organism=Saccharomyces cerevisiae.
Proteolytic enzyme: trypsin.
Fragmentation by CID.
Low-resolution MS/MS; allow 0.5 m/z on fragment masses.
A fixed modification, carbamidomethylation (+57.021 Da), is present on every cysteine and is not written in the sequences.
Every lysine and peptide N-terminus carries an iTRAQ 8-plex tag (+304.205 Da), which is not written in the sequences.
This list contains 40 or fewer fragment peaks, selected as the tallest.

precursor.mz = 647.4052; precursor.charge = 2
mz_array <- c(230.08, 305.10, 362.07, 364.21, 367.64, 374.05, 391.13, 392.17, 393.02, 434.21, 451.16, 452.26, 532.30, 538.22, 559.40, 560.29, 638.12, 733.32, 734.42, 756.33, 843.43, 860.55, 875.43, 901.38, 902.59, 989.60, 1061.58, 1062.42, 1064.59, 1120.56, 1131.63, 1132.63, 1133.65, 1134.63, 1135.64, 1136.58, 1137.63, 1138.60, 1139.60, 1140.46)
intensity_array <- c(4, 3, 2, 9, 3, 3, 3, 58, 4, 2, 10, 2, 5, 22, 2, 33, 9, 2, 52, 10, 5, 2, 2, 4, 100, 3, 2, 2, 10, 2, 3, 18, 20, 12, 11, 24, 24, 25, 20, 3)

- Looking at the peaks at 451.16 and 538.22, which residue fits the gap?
  A residue mass of 87.03, that of serine (S), matches the observed gap of 87.06.

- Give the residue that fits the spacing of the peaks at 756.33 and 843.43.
  The difference is 87.10, which corresponds to serine (S), residue mass 87.03.

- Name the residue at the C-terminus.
  Lysine, symbol K.

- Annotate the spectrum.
  y6 902.59, b1 392.17, y4 734.42, b3 560.29, y2 538.22, y1 451.16, b5 756.33, parent-H2O^2 638.12, a1 364.21, a3 532.30, b6 843.43, b1 iso1 393.02, y4^2 367.64, y1-NH3 434.21, y1 iso1 452.26

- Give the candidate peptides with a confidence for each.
  SPAPVSK (confidence 90%)

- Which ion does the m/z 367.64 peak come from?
  Peak at m/z 367.64, assigned y4^2: the last 4 residues (PVSK), charge 2+.

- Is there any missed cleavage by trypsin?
  No, none.

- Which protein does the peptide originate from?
  Actin-binding protein (ABP1, P15891), residues 169 to 175.